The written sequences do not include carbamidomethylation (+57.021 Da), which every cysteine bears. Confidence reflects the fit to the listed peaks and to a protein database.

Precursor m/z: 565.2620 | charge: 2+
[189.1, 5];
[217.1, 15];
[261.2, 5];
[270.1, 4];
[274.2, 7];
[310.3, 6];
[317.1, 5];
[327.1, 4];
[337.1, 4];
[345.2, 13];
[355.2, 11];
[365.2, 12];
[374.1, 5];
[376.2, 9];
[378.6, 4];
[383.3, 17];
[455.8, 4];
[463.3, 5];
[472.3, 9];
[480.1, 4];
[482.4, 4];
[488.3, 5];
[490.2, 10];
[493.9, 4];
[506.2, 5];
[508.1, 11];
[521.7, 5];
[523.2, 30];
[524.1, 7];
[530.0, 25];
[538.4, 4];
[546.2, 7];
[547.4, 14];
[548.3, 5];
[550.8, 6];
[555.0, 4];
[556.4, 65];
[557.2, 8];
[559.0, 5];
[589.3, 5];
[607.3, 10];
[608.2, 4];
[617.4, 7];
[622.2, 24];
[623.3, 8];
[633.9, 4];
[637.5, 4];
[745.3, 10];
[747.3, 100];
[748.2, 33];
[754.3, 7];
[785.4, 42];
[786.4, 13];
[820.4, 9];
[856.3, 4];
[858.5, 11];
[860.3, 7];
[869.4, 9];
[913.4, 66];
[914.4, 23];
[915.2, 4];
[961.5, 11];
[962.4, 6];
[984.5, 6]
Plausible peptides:
* SEGAYVFDNK 0.99
Mods: none; Molecular formula: C50H72N12O18; Monoisotopic mass: 1128.5088 Da; Precursor error: +0.6 ppm; From protein: Uncharacterized protein (KP509_33G063600, A0A8T2QQI0); Precursor neutral mass: 1128.509 Da; Order not fixed by the main ion series: N9-K10
Fragment ions:
a2: 189.1
b2: 217.1
y2: 261.2
b3: 274.2
a4: 317.1
b4-H2O: 327.1
b4: 345.2
y3: 376.2
b5-H2O: 490.2
y4-NH3: 506.2
b5: 508.1
y9^2+: 521.7
y4: 523.2
y4 isotope: 524.1
prec-H2O^2+: 556.4
b6-H2O: 589.3
b6: 607.3
b6 isotope: 608.2
y5: 622.2
y5 isotope: 623.3
b7: 754.3
y6: 785.4
y6 isotope: 786.4
y7: 856.3
b8: 869.4
y8: 913.4
y8 isotope: 914.4

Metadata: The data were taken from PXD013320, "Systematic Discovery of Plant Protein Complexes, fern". Organism: Ceratopteris richardii. Recorded for this sample: run type: fraction series; material: frond extract; extract: native extract, size exclusion chromatography. The sample was digested using trypsin. Data acquired on Orbitrap Fusion. Fragment m/z values are accurate only to about 0.5.